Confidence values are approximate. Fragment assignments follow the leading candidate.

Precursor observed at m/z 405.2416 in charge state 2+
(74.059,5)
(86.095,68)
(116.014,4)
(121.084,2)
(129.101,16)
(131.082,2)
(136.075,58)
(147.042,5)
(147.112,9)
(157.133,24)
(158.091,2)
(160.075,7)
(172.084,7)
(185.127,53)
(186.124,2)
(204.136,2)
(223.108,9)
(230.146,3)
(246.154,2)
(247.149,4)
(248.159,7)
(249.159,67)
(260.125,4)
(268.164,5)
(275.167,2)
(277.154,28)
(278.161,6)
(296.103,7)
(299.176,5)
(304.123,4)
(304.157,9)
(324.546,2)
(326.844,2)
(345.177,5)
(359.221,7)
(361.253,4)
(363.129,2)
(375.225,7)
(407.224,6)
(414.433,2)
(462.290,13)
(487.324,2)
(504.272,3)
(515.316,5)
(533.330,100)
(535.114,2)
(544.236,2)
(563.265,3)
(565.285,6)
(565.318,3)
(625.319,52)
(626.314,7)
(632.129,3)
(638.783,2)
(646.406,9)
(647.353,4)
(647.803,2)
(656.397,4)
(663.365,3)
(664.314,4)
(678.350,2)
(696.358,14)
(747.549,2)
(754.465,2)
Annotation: 147.112 (y1), 248.159 (y2), 462.290 (y4), 533.330 (y5), 646.406 (y6), 277.154 (b2), 663.365 (b6), 129.101 (y1-H2O), 230.146 (y2-H2O), 515.316 (y5-H2O), 249.159 (a2), 157.133 (int IA-CO), 185.127 (int IA), 74.059 (Imm-T), 86.095 (Imm-L/I), 136.075 (Imm-Y)
Top hit: YIATITK
Confidence: very strong, 98%
Alternatives: n/a
Mods: none
Chemical formula: C38H64N8O11
Mass error: -1.0 ppm
Explained intensity: 66%
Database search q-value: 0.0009
Protein match: NAD(P)H dehydrogenase (quinone) (L484_002936, W9SHP8)
Position in protein: 191-197
Precursor neutral mass: 808.469 Da
Order taken from the database: T4-I5

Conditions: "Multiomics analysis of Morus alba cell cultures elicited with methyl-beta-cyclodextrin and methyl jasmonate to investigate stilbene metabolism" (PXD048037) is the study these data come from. This sample is of Morus alba origin. Conditions of this sample: material: suspension culture cells; extract: total protein, phenol extraction, tryptic digest; time: 72 h. Proteolysis was carried out with trypsin. Tandem mass spectra were obtained on 6550 iFunnel Q-TOF LC/MS by means of CID fragmentation.